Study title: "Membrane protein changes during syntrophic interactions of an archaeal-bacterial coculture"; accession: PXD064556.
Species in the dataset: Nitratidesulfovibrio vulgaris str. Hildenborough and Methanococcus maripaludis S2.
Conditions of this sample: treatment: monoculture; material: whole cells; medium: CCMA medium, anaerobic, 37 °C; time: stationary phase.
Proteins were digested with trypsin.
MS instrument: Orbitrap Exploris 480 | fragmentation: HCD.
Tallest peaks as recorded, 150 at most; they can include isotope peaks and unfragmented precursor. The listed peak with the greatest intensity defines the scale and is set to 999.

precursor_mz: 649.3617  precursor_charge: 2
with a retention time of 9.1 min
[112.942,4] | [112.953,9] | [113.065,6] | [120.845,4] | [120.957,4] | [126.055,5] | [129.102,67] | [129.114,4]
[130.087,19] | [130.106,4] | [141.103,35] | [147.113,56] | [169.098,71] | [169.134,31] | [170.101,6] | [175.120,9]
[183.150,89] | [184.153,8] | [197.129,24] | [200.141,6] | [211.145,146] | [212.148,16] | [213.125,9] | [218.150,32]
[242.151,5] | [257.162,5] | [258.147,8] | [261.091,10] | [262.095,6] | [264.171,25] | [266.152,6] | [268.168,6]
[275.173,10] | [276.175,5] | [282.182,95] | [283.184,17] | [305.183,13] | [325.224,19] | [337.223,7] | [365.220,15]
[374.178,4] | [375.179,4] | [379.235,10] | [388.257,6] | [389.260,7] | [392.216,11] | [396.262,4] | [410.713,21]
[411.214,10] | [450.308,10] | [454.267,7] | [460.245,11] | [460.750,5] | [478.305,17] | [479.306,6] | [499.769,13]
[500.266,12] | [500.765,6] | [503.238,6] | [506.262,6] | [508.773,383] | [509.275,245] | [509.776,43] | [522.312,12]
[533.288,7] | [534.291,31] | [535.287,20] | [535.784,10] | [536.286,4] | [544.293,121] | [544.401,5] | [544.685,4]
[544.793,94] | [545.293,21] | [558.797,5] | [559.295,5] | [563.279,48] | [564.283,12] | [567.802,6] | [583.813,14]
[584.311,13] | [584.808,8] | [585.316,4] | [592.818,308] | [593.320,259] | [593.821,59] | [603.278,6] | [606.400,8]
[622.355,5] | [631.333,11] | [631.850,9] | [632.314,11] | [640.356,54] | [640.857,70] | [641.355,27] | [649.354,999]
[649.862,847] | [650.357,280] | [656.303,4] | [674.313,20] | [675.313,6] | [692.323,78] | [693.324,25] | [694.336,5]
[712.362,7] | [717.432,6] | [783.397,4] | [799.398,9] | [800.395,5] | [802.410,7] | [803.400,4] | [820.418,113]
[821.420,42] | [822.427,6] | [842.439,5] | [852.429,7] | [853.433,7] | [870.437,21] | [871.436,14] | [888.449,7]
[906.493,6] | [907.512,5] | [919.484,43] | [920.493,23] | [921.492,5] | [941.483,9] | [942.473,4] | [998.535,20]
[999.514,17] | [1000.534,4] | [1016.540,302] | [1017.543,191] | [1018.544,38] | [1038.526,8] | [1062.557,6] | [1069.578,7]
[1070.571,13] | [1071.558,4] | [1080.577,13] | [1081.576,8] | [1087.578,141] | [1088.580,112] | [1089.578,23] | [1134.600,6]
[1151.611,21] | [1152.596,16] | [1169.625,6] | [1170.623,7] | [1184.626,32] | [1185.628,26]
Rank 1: LPAPVKEGNSSAK [confident, 99%]
Elemental formula: C56H96N16O19
Monoisotopic mass: 1296.7038 Da
Error: +3.9 ppm
Bonds covered: 12 of 12
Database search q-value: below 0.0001
Protein: Heat shock protein Hsp20 (hsp20, Q6LZE5)
Taxon: Methanococcus maripaludis
Measured neutral mass: 1296.709 Da
Residues the ladder does not order: none
Labelled peaks: 147.113 y1 | 218.150 y2 | 305.183 y3 | 392.216 y4 | 506.262 y5 | 563.279 y6 | 692.323 y7 | 820.418 y8 | 410.713 y8++ | 919.484 y9 | 460.245 y9++ | 1016.540 y10 | 508.773 y10++ | 1087.578 y11 | 544.293 y11++ | 1184.626 y12 | 592.818 y12++ | 211.145 b2 | 282.182 b3 | 379.235 b4 | 478.305 b5 | 606.400 b6 | 1080.577 b11 | 1151.611 b12 | 129.102 y1-H2O | 130.087 y1-NH3 | 200.141 y2-H2O | 674.313 y7-H2O | 802.410 y8-H2O | 998.535 y10-H2O | 999.514 y10-NH3 | 499.769 y10-H2O++ | 535.287 y11-H2O++ | 583.813 y12-H2O++ | 264.171 b3-H2O | 717.432 b7-H2O | 1062.557 b11-H2O | 183.150 a2 | 450.308 a5 | 640.356 precursor-H2O++ | 141.103 int. PA-CO | 169.098 int. PA | 169.134 int. PV-CO | 197.129 int. PV | 258.147 int. KE | 266.152 int. PAP | 268.168 int. APV | 325.224 int. PVK | 365.220 int. PAPV | 396.262 int. APVK | 454.267 int. PVKE | 622.355 int. PAPVKE | 130.106 y1-H2O 13C | 170.101 int. PA 13C | 184.153 a2 13C | 212.148 b2 13C | 283.184 b3 13C | 411.214 y8++ 13C | 460.750 y9++ 13C | 479.306 b5 13C | 500.266 y10-H2O++ 13C | 500.765 y10-H2O++ 13C2 | 509.275 y10++ 13C | 509.776 y10++ 13C2 | 535.784 y11-H2O++ 13C | 536.286 y11-H2O++ 13C2 | 544.793 y11++ 13C | 545.293 y11++ 13C2 | 564.283 y6 13C | 584.311 y12-H2O++ 13C | 584.808 y12-H2O++ 13C2 | 593.320 y12++ 13C | 593.821 y12++ 13C2 | 640.857 precursor-H2O++ 13C | 641.355 precursor-H2O++ 13C2 | 675.313 y7-H2O 13C | 693.324 y7 13C | 821.420 y8 13C | 822.427 y8 13C2 | 920.493 y9 13C | 921.492 y9 13C2 | 1017.543 y10 13C | 1018.544 y10 13C2 | 1081.576 b11 13C | 1088.580 y11 13C | 1089.578 y11 13C2 | 1185.628 y12 13C